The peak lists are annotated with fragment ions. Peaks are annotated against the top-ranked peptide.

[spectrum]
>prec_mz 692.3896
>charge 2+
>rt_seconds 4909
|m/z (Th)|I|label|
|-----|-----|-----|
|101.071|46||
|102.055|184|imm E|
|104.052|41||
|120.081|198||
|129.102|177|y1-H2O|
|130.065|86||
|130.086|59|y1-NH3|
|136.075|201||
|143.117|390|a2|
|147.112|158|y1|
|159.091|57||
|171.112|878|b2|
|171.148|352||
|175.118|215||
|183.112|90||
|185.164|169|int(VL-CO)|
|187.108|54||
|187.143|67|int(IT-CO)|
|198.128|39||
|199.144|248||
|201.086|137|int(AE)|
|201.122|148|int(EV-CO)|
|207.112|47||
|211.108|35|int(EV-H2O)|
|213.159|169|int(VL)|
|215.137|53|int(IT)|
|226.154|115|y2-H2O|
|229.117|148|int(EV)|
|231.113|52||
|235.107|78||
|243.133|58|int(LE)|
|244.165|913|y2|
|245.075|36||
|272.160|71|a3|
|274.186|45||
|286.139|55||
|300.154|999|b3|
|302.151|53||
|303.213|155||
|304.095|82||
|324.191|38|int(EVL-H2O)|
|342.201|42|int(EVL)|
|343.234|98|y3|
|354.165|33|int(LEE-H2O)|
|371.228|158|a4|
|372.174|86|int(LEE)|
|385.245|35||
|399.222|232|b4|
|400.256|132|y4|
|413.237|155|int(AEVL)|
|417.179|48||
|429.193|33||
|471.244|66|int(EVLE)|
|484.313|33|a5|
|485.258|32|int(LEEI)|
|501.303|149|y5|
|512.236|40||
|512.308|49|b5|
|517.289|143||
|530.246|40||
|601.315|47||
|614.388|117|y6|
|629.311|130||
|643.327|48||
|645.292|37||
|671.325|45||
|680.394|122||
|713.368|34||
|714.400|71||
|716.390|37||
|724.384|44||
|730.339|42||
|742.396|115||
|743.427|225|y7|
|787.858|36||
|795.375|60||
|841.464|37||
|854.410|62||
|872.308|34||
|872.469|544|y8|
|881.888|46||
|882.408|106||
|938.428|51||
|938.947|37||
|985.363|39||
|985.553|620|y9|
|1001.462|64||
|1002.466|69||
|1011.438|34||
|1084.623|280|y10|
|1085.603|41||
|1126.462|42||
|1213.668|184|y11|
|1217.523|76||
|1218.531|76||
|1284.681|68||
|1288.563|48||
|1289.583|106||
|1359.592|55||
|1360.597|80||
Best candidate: VAEVLEEITGVPK
Match confidence: 0.99
PTMs: none
Formula: C62H106N14O21
Error: -0.8 ppm
Intensity explained: 64%
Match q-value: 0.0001
Species: Marchantia polymorpha
Residues whose order the peaks leave open: V1-A2

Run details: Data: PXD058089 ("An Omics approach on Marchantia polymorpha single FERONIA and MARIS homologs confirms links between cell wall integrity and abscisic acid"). The analysed material came from Marchantia polymorpha. The sample: run type: fraction series; material: thallus with rhizoids; pooled conditions: Tak-1, Tak-2, Mpfer-1, Mpmri-1; extract: strong cation exchange fractionation; fraction: SCX fraction 6. The peptides come from proteins digested with trypsin. Instrument used: Q Exactive Plus. Fragmentation used: HCD.